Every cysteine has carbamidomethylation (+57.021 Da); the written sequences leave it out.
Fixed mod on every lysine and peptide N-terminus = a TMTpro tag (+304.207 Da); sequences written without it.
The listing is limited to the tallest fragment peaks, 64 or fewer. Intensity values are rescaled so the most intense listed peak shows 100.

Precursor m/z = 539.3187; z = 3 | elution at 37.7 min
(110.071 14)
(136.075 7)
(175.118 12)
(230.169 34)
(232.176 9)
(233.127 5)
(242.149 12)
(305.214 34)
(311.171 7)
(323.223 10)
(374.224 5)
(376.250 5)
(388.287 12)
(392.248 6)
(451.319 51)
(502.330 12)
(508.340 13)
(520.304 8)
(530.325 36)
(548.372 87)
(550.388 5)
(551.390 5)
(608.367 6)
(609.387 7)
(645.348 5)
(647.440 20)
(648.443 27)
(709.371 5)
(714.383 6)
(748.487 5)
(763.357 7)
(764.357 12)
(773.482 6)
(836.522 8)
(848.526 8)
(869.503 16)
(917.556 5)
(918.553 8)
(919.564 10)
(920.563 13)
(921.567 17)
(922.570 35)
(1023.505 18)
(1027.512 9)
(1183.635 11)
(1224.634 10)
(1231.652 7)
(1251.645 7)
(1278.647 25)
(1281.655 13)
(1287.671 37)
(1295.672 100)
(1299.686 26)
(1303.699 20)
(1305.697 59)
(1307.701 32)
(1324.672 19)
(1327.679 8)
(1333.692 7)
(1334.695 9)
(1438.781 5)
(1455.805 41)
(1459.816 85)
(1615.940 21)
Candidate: GTGARPYTGK
Posterior probability: 90%
Bond coverage: 5 of 9; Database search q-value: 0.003; From protein: Alanine--tRNA ligase, cytoplasmic (Aars1, Q8BGQ7); Stretches of unproven order: G1-G3, A4-R5, P6-Y7
Explained peaks:
  451.319 y1
  508.340 y2
  609.387 y3
  869.503 y5
  520.304 b3
  374.224 b5++
  1615.940 precursor
  136.075 Imm-Y
  305.214 whole tag

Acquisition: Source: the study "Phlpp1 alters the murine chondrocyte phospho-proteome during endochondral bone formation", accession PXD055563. In terms of species, the sample is from Mus musculus. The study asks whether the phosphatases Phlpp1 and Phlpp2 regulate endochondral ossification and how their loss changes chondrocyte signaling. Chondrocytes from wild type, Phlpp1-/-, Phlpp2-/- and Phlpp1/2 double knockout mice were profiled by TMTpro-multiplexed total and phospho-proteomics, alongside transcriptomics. The sample: material: chondrocytes; extract: total protein (unenriched); fraction: 10. Digestion enzyme: trypsin. Which instrument? Orbitrap Fusion Lumos.